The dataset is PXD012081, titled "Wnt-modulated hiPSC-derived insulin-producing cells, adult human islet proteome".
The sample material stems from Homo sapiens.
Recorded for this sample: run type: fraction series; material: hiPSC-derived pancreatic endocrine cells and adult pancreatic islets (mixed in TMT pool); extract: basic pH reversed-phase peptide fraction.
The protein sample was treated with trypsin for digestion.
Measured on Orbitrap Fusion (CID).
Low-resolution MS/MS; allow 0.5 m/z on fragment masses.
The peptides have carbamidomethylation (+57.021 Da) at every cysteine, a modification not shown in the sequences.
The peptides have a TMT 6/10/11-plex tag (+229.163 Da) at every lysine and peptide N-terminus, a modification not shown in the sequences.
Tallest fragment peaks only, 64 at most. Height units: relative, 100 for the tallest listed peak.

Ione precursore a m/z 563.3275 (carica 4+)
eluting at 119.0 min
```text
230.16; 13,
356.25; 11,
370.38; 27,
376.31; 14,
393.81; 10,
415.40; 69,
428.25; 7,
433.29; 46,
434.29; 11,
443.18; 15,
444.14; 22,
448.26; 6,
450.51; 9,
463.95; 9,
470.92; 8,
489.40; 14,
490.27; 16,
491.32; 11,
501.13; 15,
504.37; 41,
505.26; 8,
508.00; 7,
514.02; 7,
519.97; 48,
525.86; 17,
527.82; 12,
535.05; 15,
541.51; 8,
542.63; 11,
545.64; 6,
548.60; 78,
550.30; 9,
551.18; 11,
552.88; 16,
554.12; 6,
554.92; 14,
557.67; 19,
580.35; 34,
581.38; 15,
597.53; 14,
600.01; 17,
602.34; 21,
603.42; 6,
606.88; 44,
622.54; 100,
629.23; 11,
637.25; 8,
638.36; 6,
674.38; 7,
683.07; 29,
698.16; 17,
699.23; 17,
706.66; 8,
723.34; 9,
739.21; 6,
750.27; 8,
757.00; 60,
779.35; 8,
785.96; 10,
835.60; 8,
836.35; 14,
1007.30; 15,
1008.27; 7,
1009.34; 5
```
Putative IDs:
  CVLHFKPCGLFGK 99%
Molecular formula: C96[13C]12H171N22[15N]3O22S2
Precursor mass error: +1.0 ppm
Matched intensity: 48%
Taxon: Homo sapiens
Measured neutral mass: 2249.281 Da
Residues the ladder does not order: C1-V2, P7-C8
Labelled peaks: 370.38 -> b4++; 376.31 -> y1+; 415.40 -> b6+++ or y2-H2O+; 433.29 -> y2+; 434.29 -> y2+ iso1; 489.40 -> b2+; 501.13 -> b8+++; 504.37 -> y7++; 519.97 -> b9+++; 580.35 -> y3+; 581.38 -> y3+ iso1; 602.34 -> b3+; 603.42 -> b3+ iso1; 606.88 -> b11+++; 622.54 -> b6++; 683.07 -> y8++; 739.21 -> b4+; 750.27 -> y5+; 779.35 -> b9++; 836.35 -> b10++